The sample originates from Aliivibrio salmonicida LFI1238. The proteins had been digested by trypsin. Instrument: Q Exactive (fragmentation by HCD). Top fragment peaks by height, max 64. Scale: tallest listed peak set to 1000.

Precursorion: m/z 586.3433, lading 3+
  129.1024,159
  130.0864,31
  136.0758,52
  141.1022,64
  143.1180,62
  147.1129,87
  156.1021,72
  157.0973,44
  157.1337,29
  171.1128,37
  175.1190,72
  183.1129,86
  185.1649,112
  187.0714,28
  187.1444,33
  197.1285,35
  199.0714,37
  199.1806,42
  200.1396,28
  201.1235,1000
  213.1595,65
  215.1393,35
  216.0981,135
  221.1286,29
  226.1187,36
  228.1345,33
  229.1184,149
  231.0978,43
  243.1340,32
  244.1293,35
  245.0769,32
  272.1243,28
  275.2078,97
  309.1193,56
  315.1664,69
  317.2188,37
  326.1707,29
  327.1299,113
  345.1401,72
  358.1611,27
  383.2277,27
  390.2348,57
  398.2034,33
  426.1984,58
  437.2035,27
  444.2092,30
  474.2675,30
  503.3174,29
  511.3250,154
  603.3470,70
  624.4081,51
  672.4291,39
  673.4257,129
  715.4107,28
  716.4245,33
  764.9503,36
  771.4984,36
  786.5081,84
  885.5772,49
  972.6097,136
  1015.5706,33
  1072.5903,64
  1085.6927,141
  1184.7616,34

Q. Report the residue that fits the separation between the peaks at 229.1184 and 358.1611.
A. The two peaks differ by 129.0427; this matches glutamate (E), residue mass 129.0426.

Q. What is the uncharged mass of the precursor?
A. First m/z − 1.00728, then × 3: 1756.008 Da.

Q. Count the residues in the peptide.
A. Peptide length = 16 residues.

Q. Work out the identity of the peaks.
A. a2 at 201.1235; y1-H2O at 129.1024; b2 at 229.1184; y10 at 1085.6927; y9 at 972.6097; internal SQ at 216.0981; y6 at 673.4257; internal ESQ-H2O at 327.1299; internal VL-CO at 185.1649; y2 at 275.2078; y1 at 147.1129; y7 at 786.5081; internal ESQ at 345.1401; internal SQV at 315.1664; internal VL at 213.1595; internal IG-CO at 143.1180; y3 at 390.2348; y8 at 885.5772; internal IG at 171.1128; y14^2+ at 764.9503; internal IE-CO at 215.1393; internal DK at 244.1293; y11 at 1184.7616; internal QV at 228.1345; internal IE at 243.1340; y1-NH3 at 130.0864; internal ESQV at 444.2092; y4 at 503.3174; internal QV-CO at 200.1396; b3 at 358.1611

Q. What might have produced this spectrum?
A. {"DIESQVLSVIGLIDKK": 0.99}

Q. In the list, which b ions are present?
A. b2 and b3.